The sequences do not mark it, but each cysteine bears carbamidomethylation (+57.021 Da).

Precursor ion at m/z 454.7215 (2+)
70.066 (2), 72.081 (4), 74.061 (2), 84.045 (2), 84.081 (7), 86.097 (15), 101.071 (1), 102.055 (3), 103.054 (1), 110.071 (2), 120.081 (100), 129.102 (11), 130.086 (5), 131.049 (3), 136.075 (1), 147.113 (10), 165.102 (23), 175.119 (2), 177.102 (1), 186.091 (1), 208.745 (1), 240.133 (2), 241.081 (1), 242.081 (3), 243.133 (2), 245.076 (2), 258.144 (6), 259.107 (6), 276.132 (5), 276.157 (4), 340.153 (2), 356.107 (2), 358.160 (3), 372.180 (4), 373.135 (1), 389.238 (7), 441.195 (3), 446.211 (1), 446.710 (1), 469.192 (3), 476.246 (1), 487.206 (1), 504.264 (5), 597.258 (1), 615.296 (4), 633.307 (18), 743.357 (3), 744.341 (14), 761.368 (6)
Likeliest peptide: FQEDLEK
P(correct): 99%
Modifications: none
Theoretical neutral mass: 907.4287 Da
Matched intensity: 81%
From protein: N5-carboxyaminoimidazole ribonucleotide mutase (purE, A0A9R0NRW8)
Residues: 144-150
Protein's organism: Amycolatopsis mediterranei
Observed mass: 907.428 Da
Residues the ladder does not order: none
Annotated peaks:
84.045	imm. E-H2O
84.081	imm. K-NH3
86.097	imm. L/I
101.071	imm. Q
102.055	imm. E
120.081	imm. F
129.102	y1-H2O
130.086	y1-NH3
147.113	y1
243.133	internal LE
245.076	internal ED
258.144	y2-H2O
259.107	b2-NH3
276.132	b2
276.157	y2
358.160	internal EDL
372.180	y6-H2O²⁺
373.135	internal QED
389.238	y3
446.211	parent-NH3²⁺
446.710	parent-NH3²⁺ iso1
487.206	internal EDLE
504.264	y4
615.296	y5-H2O
633.307	y5
743.357	y6-H2O
744.341	y6-NH3
761.368	y6

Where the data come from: Organism(s): Amycolatopsis mediterranei S699. Sample conditions: material: cells. Peptides were produced with trypsin as the protease. Spectrometer: Q Exactive.